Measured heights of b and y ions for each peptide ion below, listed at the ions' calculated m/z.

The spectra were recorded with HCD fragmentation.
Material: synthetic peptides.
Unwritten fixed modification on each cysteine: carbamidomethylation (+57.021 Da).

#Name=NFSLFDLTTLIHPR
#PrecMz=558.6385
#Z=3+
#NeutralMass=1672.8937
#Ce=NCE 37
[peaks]
1212.674=23% (y10)
1065.605=48% (y9)
950.578=40% (y8)
837.494=100% (y7)
736.446=88% (y6)
724.330=2% (b6)
663.382=2% (y11++)
635.399=51% (y5)
606.840=3% (y10++)
533.306=4% (y9++)
522.315=85% (y4)
475.793=5% (y8++)
462.235=2% (b4)
419.251=8% (y7++)
409.231=75% (y3)
368.727=7% (y6++)
349.151=10% (b3)
318.203=4% (y5++)
272.172=86% (y2)
262.119=40% (b2)
261.661=4% (y4++)
205.119=7% (y3++)
175.119=21% (y1)

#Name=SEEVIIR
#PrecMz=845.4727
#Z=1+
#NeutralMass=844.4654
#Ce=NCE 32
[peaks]
671.361=6% (b6)
629.398=54% (y5)
558.277=42% (b5)
500.355=58% (y4)
445.193=100% (b4)
401.287=6% (y3)
346.124=95% (b3)
288.203=15% (y2)
217.082=29% (b2)
175.119=88% (y1)

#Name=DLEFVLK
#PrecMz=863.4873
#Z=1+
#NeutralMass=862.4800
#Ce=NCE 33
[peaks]
748.460=4% (y6)
717.382=2% (b6)
635.376=5% (y5)
604.298=21% (b5)
506.334=17% (y4)
505.229=59% (b4)
359.265=16% (y3)
358.161=100% (b3)
260.197=23% (y2)
229.118=34% (b2)
147.113=11% (y1)

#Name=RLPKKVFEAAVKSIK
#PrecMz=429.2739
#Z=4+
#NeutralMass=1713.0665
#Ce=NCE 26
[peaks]
620.382=40% (b11++)
610.374=40% (y11++)
574.392=40% (y5)
570.848=100% (b10++)
546.327=100% (y10++)
535.329=60% (b9++)
499.811=40% (b8++)
496.792=80% (y9++)
495.340=100% (b4)
475.324=60% (y4)
407.252=80% (y11+++)
361.755=60% (b6++)
358.737=60% (y7++)
347.229=40% (y3)
312.221=100% (b5++)
270.192=40% (b2)
147.113=40% (y1)

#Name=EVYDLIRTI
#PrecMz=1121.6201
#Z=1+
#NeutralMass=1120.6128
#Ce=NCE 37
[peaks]
990.525=21% (b8)
889.478=29% (b7)
620.293=23% (b5)
615.419=100% (y5)
507.209=83% (b4)
502.335=46% (y4)
392.182=36% (b3)
229.118=58% (b2)